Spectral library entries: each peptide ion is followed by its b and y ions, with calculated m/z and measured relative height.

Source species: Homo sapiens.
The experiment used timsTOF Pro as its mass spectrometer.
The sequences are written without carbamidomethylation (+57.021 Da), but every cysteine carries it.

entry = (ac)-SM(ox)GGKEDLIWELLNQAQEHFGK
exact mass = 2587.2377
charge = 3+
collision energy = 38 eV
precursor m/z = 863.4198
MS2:
351.203 / 337 = y3; 472.733 / 494 = y8^2; 488.262 / 177 = y4; 529.754 / 394 = y9^2; 586.296 / 197 = y10^2;
617.304 / 257 = y5; 642.838 / 478 = y11^2; 709.337 / 385 = b12^2; 745.363 / 325 = y6; 763.293 / 145 = b7;
800.399 / 783 = y13^2; 816.400 / 916 = y7; 856.941 / 369 = y14^2; 944.458 / 406 = y8; 970.997 / 289 = y16^2;
989.461 / 277 = b9; 1058.501 / 349 = y9; 1128.076 / 385 = y19^2; 1156.587 / 1000 = y20^2; 1171.585 / 418 = y10;
1284.670 / 173 = y11

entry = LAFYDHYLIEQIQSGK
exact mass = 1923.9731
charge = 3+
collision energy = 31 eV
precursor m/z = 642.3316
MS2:
291.166 / 406 = y3; 419.225 / 1000 = y4; 532.309 / 370 = y5; 658.354 / 978 = y11^2; 660.367 / 297 = y6;
747.346 / 398 = b6; 789.410 / 681 = y7; 797.399 / 964 = y13^2; 870.933 / 928 = y14^2; 902.494 / 565 = y8;
906.452 / 725 = y15^2; 910.409 / 290 = b7; 1015.578 / 478 = y9; 1023.493 / 942 = b8; 1136.578 / 442 = b9;
1178.642 / 196 = y10; 1393.679 / 435 = b11

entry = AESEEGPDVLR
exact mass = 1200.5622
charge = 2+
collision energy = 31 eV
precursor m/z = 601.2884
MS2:
288.203 / 763 = y2; 387.271 / 525 = y3; 417.162 / 900 = b4; 502.298 / 675 = y4; 599.351 / 475 = y5;
603.226 / 319 = b6; 656.373 / 1000 = y6; 785.415 / 250 = y7; 914.458 / 488 = y8; 1001.490 / 325 = y9;
1130.532 / 337 = y10

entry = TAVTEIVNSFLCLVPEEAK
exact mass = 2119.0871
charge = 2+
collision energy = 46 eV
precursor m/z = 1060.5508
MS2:
272.160 / 914 = b3; 373.208 / 802 = b4; 502.251 / 862 = b5; 573.288 / 1000 = y5; 615.335 / 724 = b6;
672.356 / 621 = y6; 714.403 / 1000 = b7; 785.440 / 535 = y7; 915.478 / 509 = b9; 945.471 / 500 = y8;
1058.555 / 95 = y9; 1062.547 / 862 = b10

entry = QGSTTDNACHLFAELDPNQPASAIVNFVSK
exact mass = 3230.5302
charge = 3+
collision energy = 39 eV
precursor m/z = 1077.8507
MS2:
566.822 / 966 = y11^2; 594.325 / 466 = y5; 693.393 / 349 = y6; 702.304 / 1000 = b13^2; 736.399 / 665 = y14^2;
775.322 / 651 = b8; 793.912 / 534 = y15^2; 806.477 / 500 = y7; 823.367 / 459 = b15^2; 877.514 / 390 = y8;
880.881 / 699 = b16^2; 1024.028 / 575 = y19^2; 1035.583 / 377 = y10; 1050.458 / 384 = b19^2; 1072.411 / 329 = b10;
1132.636 / 486 = y11; 1178.019 / 288 = b22^2; 1185.495 / 575 = b11; 1376.635 / 658 = b26^2; 1471.790 / 425 = y14;
1480.216 / 521 = y27^2

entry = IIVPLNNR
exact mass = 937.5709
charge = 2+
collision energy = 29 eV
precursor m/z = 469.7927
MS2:
227.175 / 62 = b2; 289.162 / 17 = y2; 326.244 / 33 = b3; 403.205 / 44 = y3; 516.289 / 166 = y4;
613.342 / 1000 = y5; 712.410 / 481 = y6; 825.494 / 89 = y7

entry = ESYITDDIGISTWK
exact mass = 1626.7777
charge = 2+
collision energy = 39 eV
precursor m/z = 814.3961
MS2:
333.192 / 451 = y2; 380.145 / 1000 = b3; 434.240 / 712 = y3; 493.229 / 364 = b4; 521.272 / 717 = y4;
594.277 / 408 = b5; 634.356 / 467 = y5; 691.377 / 277 = y6; 709.304 / 337 = b6; 804.461 / 451 = y7;
824.331 / 299 = b7; 919.488 / 413 = y8; 994.436 / 690 = b9; 1034.515 / 549 = y9; 1135.563 / 598 = y10;
1194.552 / 277 = b11; 1248.647 / 179 = y11; 1295.600 / 288 = b12; 1411.710 / 239 = y12

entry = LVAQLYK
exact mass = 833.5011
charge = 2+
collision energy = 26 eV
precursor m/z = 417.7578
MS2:
284.197 / 177 = b3; 310.176 / 661 = y2; 412.255 / 363 = b4; 423.260 / 496 = y3; 551.319 / 516 = y4;
622.356 / 895 = y5; 721.424 / 1000 = y6

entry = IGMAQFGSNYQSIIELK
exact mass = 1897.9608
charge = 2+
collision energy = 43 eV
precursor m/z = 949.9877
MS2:
260.197 / 729 = y2; 302.153 / 704 = b3; 389.239 / 754 = y3; 501.249 / 593 = b5; 502.324 / 602 = y4;
648.317 / 449 = b6; 702.440 / 848 = y6; 792.371 / 212 = b8; 830.498 / 1000 = y7; 906.414 / 788 = b9;
993.562 / 585 = y8; 1107.604 / 449 = y9; 1194.636 / 720 = y10; 1197.536 / 525 = b11; 1251.658 / 678 = y11;
1639.778 / 508 = b15